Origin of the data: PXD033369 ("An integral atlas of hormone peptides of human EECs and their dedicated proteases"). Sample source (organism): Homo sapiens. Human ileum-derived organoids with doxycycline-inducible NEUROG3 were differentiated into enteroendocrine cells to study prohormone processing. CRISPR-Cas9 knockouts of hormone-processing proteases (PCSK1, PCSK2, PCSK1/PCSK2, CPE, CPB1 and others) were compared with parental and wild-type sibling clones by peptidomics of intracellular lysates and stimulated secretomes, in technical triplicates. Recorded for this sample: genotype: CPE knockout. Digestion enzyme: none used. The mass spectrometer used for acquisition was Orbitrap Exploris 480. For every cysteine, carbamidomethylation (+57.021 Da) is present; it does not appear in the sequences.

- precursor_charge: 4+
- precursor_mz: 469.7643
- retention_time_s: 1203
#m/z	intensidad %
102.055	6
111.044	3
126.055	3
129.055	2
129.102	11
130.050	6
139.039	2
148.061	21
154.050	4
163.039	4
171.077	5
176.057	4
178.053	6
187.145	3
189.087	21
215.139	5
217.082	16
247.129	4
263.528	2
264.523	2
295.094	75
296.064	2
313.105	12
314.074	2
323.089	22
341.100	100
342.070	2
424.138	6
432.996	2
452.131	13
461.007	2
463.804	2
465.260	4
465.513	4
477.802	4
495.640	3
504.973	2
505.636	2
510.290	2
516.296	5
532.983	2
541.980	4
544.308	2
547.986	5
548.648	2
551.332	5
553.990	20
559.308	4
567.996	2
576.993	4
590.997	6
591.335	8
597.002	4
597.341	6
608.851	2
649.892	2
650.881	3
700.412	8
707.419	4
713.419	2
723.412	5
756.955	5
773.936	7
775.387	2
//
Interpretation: SEITTKDLKEKKEVVE
Match probability: 99%
Molecular formula: C81H142N20O30
Theoretical neutral mass: 1875.0201 Da
Error: +4.3 ppm
Intensity explained: 28%
Bonds covered: 8 of 15
Labelled peaks: a2 189.087, y1 148.061, y14^3 553.990, b2 217.082, y13^2 773.936, y1-18 130.050, immonium E 102.055, y15^3 isotope 597.341, y12^2 723.412, y13^3 516.296, y9^2 551.332, prec-17^4 465.513, b15^3 576.993, prec-18^4 465.260, y2 247.129, y15^3 597.002, b7 775.387, y6-18 713.419, y10^2 608.851